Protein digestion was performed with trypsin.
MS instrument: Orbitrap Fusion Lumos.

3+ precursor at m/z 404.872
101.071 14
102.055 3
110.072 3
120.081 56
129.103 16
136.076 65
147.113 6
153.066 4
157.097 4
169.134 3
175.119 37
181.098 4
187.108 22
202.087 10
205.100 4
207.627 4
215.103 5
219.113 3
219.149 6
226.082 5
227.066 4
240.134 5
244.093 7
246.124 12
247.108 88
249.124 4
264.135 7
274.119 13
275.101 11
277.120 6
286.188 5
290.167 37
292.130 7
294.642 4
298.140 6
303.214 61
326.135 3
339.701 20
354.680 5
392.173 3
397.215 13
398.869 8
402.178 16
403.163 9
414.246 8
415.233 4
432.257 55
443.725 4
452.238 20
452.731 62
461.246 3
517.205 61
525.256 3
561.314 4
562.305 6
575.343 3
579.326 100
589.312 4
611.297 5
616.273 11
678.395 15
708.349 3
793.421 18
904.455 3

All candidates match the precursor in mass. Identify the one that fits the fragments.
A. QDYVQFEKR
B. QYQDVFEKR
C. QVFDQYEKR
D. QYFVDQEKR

Final answer: B, QYQDVFEKR.

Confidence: 99%
Interpreted peaks:
m/z 175.119: y1
m/z 303.214: y2
m/z 432.257: y3
m/z 579.326: y4
m/z 290.167: y4++
m/z 678.395: y5
m/z 339.701: y5++
m/z 793.421: y6
m/z 397.215: y6++
m/z 461.246: y7++
m/z 292.130: b2
m/z 286.188: y2-NH3
m/z 414.246: y3-H2O
m/z 415.233: y3-NH3
m/z 207.627: y3-H2O++
m/z 561.314: y4-H2O
m/z 562.305: y4-NH3
m/z 904.455: y7-NH3
m/z 452.238: y7-H2O++
m/z 452.731: y7-NH3++
m/z 274.119: b2-H2O
m/z 275.101: b2-NH3
m/z 402.178: b3-H2O
m/z 403.163: b3-NH3
m/z 517.205: b4-H2O
m/z 616.273: b5-H2O
m/z 101.071: a1
m/z 264.135: a2
m/z 398.869: precursor-H2O+++
m/z 187.108: internal DV-CO
m/z 215.103: internal DV
m/z 244.093: internal QD
m/z 249.124: internal FE-CO
m/z 277.120: internal FE
m/z 102.055: imm E
m/z 120.081: imm F
m/z 136.076: imm Y